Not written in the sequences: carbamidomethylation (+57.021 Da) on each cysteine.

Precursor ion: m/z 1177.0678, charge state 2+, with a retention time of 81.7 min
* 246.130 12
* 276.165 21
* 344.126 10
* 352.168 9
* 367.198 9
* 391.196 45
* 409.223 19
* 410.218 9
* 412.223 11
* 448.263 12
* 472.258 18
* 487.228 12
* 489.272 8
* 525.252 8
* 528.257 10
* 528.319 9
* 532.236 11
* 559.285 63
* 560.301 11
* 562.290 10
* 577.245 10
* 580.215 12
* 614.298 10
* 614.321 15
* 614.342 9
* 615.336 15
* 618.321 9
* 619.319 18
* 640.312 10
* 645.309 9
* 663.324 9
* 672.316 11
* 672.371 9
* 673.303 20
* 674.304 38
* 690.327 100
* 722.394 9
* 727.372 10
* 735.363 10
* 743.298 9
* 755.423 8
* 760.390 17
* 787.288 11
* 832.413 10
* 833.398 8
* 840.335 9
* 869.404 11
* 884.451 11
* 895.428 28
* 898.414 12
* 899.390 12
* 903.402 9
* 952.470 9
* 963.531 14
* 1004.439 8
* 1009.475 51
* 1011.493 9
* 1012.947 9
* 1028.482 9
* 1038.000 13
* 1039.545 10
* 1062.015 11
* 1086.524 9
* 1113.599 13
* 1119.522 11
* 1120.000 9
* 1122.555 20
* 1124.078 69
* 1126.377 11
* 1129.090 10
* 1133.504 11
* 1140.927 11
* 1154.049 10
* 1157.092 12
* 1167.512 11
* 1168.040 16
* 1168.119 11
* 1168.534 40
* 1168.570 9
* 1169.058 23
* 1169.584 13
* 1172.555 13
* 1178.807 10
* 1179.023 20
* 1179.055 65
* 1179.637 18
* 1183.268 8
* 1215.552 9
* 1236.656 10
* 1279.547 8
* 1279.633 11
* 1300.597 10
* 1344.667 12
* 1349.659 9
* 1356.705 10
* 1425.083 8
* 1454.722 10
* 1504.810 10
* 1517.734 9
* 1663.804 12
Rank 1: SPINFMPDSELINGGYNIDTR [0.98]
Monoisotopic mass: 2352.1056 Da
Error: +6.6 ppm
Cleavages seen: 10 of 20
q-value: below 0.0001
Observed mass: 2352.121 Da
Residues whose order the peaks leave open: S1-I3, P7-L11, G14-Y16, N17-I18, T20-R21
Labelled peaks:
276.17 → y2
391.20 → y3
618.32 → y5
895.43 → y8
1009.48 → y9
1122.56 → y10
1663.80 → y15
832.41 → y15++
1028.48 → y18++
412.22 → b4
559.29 → b5
690.33 → b6
1344.67 → b12
672.32 → b6-H2O
673.30 → b6-NH3
1168.04 → parent-H2O++
1168.53 → parent-NH3++
472.26 → internal PINF

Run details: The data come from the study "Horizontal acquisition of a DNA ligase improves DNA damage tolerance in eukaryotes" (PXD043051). This one is from Adineta vaga. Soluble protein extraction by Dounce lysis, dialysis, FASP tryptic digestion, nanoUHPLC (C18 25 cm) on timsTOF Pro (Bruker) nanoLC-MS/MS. The sample: material: whole animal soluble protein extract. enzyme=trypsin. The peptides were measured on timsTOF Pro.